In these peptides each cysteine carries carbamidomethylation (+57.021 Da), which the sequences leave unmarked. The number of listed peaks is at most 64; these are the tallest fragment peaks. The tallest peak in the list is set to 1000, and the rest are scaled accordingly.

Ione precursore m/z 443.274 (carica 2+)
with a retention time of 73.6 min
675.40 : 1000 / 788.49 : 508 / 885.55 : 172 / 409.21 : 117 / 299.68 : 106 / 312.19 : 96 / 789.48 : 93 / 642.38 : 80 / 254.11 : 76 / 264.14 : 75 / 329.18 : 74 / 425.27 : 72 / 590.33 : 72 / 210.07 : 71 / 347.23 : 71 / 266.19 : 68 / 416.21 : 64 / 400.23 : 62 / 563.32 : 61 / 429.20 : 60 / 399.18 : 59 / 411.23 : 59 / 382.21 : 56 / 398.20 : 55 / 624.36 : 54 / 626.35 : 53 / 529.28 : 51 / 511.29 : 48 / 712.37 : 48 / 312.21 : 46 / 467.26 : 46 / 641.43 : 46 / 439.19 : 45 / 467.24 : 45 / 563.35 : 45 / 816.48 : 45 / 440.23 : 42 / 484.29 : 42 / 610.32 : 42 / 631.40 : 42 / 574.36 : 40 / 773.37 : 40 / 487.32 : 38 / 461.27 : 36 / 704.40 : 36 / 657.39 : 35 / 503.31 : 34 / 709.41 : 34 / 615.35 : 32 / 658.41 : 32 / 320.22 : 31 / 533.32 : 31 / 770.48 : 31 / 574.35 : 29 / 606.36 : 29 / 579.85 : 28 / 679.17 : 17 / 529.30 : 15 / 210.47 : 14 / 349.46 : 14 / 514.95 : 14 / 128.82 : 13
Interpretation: PITLNSLK, 99%
Molecular formula: C40H72N10O12 | Calculated mass: 884.5331 Da | Cleavages seen: 6 of 7 | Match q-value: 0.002 | Measured neutral mass: 884.533 Da | Specificity: one end was not made by the enzyme | Order not shown by the fragments: L7-K8
Matched peaks: y3+ 347.23, y4+ 461.27, y5+ 574.35, y6+ 675.40, y7+ 788.49, b3+ 312.19, b4+ 425.27, b6+ 626.35, y6-H2O+ 657.39, y7-H2O+ 770.48

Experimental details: The sample was sourced from Flavobacterium johnsoniae. Experimental condition: medium: CYE medium. The sample was digested using trypsin. Spectra were acquired on timsTOF Pro.